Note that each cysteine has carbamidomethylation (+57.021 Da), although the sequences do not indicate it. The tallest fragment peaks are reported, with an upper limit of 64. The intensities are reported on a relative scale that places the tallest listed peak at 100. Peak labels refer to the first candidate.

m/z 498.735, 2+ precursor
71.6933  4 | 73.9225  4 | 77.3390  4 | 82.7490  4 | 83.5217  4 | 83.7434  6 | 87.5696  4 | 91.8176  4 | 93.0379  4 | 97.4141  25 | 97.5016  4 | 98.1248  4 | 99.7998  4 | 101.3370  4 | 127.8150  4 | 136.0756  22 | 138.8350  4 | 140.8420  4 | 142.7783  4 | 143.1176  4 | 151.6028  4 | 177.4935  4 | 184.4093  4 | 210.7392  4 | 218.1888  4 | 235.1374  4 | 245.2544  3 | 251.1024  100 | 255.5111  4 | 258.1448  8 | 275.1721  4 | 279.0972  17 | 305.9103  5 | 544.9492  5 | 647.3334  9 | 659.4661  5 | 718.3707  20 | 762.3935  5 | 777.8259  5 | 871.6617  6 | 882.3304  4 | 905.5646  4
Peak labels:
y2+: 275.1721
y6+: 647.3334
y7+: 718.3707
b2+: 279.0972
y2-NH3+: 258.1448
a2+: 251.1024
Imm-Y: 136.0756
Possible peptides:
1. DYASDAVQK | high
Mods: none | Chemical formula: C42H65N11O17 | Calculated mass: 995.4560 Da | Cleavages seen: 3 of 8 | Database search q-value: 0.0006 | Protein: 51 kDa seed maturation protein (PGMPM10, Q39801) | Residues the ladder does not order: D1-Y2, S4-V7, Q8-K9

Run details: Material from Glycine max was analysed. Digestion of the proteins employed trypsin. Instrument: Q Exactive, HCD.